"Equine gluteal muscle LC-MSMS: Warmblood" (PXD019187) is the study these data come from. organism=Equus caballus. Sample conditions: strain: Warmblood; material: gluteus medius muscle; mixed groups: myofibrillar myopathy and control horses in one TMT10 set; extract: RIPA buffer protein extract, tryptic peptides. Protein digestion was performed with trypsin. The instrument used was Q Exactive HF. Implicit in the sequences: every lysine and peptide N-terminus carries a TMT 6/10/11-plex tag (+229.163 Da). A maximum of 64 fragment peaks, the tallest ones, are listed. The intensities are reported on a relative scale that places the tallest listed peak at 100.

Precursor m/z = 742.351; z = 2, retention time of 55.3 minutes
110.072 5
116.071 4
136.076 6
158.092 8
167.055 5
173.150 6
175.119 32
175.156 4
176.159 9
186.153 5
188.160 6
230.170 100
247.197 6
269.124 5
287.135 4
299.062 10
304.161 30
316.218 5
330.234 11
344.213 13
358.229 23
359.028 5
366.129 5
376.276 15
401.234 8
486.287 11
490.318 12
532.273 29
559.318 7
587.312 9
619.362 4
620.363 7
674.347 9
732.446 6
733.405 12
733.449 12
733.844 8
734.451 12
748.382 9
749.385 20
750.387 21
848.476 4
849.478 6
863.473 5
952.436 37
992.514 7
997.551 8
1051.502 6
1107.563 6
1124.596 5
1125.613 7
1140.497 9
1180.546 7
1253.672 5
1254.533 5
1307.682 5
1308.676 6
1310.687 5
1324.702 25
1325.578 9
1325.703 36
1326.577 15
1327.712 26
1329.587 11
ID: NGWSYDVEER (confidence 99%)
PTMs: only the fixed ones | Intensity explained: 43% | Bonds covered: 8 of 9 | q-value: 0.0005 | Taxon: Equus caballus | Order taken from the database: Y5-D6
Annotated peaks:
mz,ion
136.076,imm. Y
158.092,y1-NH3+
175.119,y1+
230.170,whole tag
287.135,y2-NH3+
304.161,y2+
316.218,a1+
344.213,b1+
366.129,SYD internal
401.234,b2+
532.273,y4+
559.318,a3+
587.312,b3+
674.347,b4+
733.844,p-NH3++
952.436,b6+
1051.502,b7+
1140.497,y9+
1180.546,b8+